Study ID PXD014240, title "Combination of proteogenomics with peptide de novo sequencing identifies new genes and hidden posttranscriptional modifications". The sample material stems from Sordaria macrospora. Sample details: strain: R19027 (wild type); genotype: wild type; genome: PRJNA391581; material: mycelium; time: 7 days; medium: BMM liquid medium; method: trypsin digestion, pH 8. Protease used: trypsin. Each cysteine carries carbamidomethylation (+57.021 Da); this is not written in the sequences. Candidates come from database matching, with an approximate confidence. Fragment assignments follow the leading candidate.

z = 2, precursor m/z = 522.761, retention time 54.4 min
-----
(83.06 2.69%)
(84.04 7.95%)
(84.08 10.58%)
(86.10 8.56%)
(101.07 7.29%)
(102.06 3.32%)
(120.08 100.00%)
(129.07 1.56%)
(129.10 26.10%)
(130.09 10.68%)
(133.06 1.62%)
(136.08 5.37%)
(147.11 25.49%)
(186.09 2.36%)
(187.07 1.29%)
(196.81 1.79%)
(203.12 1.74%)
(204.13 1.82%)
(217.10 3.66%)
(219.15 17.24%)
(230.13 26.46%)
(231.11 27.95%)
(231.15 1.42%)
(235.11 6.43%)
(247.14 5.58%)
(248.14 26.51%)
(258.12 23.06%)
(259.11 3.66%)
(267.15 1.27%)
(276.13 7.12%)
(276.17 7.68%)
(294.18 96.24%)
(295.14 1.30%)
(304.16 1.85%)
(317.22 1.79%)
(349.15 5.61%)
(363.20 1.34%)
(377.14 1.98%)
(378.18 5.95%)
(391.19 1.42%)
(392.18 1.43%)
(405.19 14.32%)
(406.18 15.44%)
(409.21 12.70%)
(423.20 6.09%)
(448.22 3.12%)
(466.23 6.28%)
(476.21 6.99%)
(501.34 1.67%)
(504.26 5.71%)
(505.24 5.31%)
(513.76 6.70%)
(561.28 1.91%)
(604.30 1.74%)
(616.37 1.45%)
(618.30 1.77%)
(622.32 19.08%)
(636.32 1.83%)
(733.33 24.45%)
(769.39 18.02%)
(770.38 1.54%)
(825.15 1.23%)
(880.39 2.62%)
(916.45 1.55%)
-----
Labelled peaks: y1 at 147.11; y2 at 294.18; y3 at 409.21; y4 at 466.23; y6 at 622.32; y7 at 769.39; y8 at 916.45; b2 at 276.13; b3 at 423.20; b6 at 636.32; y1-H2O at 129.10; y1-NH3 at 130.09; y2-H2O at 276.17; y3-NH3 at 392.18; y4-H2O at 448.22; b2-H2O at 258.12; b2-NH3 at 259.11; b3-H2O at 405.19; b3-NH3 at 406.18; b4-H2O at 504.26; b4-NH3 at 505.24; b5-H2O at 561.28; b6-H2O at 618.30; b7-H2O at 733.33; b8-H2O at 880.39; a1 at 101.07; a2 at 248.14; p-H2O 2+ at 513.76; internal-FV-CO at 219.15; internal-FV at 247.14; internal-FF-CO at 267.15; internal-FF at 295.14; internal-FVG at 304.16; internal-GGN[+0.9840]F at 377.14; imm Q-NH3 at 84.04; imm K-NH3 at 84.08; imm F at 120.08
Call: QFFVGGN[+0.9840]FK (prob. 0.99)
Modified residues: deamidation on N7; Share of listed intensity explained: 80%; Bonds covered: 7 of 8; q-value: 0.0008; Species: Sordaria macrospora; Precursor neutral mass: 1043.507 Da; Order taken from the database: V4-G5